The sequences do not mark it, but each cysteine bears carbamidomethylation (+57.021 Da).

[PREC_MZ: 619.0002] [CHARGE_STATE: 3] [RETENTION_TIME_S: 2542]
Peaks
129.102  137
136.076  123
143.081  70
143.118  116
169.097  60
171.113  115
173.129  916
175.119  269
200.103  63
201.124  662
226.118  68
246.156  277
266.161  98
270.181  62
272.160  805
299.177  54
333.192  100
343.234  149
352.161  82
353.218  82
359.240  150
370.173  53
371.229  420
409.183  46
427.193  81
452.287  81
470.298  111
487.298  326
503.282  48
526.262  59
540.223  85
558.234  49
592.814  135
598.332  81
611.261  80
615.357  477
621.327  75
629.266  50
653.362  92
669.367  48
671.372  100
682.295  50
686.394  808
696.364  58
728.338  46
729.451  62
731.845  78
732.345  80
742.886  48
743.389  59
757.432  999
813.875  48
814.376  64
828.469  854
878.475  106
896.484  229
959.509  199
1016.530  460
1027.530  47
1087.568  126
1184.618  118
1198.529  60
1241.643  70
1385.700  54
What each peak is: 143.081 (internal AA), 143.118 (internal VA-CO), 169.097 (internal PA), 171.113 (internal VA), 173.129 (a2), 175.119 (y1), 200.103 (internal AQ), 201.124 (b2), 226.118 (internal GPA), 246.156 (y2), 270.181 (internal VAV), 272.160 (b3), 343.234 (a4), 353.218 (b4-H2O), 359.240 (y3), 371.229 (b4), 452.287 (b5-H2O), 470.298 (b5), 487.298 (y4), 592.814 (y12 2+), 598.332 (y5-NH3), 615.357 (y5), 621.327 (y13 2+), 653.362 (b8-H2O), 669.367 (y6-NH3), 671.372 (b8), 686.394 (y6), 742.886 (y16 2+), 743.389 (y16 2+ M+1), 757.432 (y7), 828.469 (y8), 878.475 (b11-H2O), 896.484 (b11), 959.509 (y9), 1016.530 (y10), 1027.530 (b12), 1087.568 (y11), 1184.618 (y12), 1241.643 (y13), 1385.700 (y15)
Match: TVAVVGSGPAGMAAAQQLAR - 0.99
Formula: C78H135N25O25S
Theoretical neutral mass: 1853.9782 Da
Share of listed intensity explained: 86%
Backbone bonds with an ion: 17 of 19
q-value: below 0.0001
From protein: Glutamate synthase [NADPH] small chain (gltD, Q0K673)
Protein positions: 145-164
Species: Cupriavidus necator
Observed mass: 1853.979 Da
Order not shown by the fragments: T1-V2, G6-S7

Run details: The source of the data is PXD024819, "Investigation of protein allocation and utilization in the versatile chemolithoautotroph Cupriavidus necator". The sample comes from Cupriavidus necator H16. Sample details: strain: H16 (DSM 428); genome: GCA_000009285.2; material: whole cells; setting: chemostat steady state; medium: minimal medium, ammonium limitation (fructose carbon source); dilution rate: 0.20 per hour. For digestion, trypsin was used. Fragmentation was carried out by HCD, with Q Exactive HF as the instrument.